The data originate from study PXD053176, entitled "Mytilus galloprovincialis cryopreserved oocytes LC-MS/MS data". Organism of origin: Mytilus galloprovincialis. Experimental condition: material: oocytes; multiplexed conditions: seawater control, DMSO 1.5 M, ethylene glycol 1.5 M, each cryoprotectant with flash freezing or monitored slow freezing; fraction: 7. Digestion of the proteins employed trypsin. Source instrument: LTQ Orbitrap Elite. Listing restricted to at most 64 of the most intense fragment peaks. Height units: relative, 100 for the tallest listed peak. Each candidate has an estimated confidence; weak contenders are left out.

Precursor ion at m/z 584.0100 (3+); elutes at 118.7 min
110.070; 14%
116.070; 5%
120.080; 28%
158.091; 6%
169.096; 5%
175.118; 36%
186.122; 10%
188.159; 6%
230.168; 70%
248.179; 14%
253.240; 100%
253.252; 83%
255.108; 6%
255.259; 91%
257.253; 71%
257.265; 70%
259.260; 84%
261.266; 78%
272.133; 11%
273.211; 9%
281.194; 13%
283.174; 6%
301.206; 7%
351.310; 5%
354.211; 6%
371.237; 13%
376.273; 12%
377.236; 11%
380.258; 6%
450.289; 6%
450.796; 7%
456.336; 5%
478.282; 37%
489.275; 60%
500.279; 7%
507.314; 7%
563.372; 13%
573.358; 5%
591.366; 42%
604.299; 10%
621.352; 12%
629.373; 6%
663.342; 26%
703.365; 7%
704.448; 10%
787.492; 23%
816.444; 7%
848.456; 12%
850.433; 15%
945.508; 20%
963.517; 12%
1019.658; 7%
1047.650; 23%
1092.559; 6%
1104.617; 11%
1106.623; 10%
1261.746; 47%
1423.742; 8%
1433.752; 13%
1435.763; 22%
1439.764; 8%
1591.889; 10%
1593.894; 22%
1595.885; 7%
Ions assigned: 175.118 y1 +R | 489.275 y4 +LSN | 604.299 y5 +D | 703.365 y6 +V | 850.433 y7 +F | 963.517 y8 +L | 1092.559 y9 +E | 301.206 b1 +[+229.1629]-A | 450.796 b4(2+) +K[+229.1629]EL | 1047.650 b5 +F | 1261.746 b7 +VD | 158.091 y1-NH3 | 272.133 y2-NH3 | 945.508 y8-H2O | 273.211 a1 | 1019.658 a5 | 120.080 Imm-F | 230.168 cleaved tag
Peptide candidates: {"[+229.1629]-AK[+229.1629]ELFVDLSNR": "almost certain"}
Modifications: a TMT 6/10/11-plex tag on the N-terminus and a TMT 6/10/11-plex tag on K2; Precursor error: -6.2 ppm; Cleavages seen: 8 of 10; Protein: SEL1 protein (MGAL_10B075634, A0A8B6CM89); Protein's organism: Mytilus galloprovincialis; Precursor neutral mass: 1749.008 Da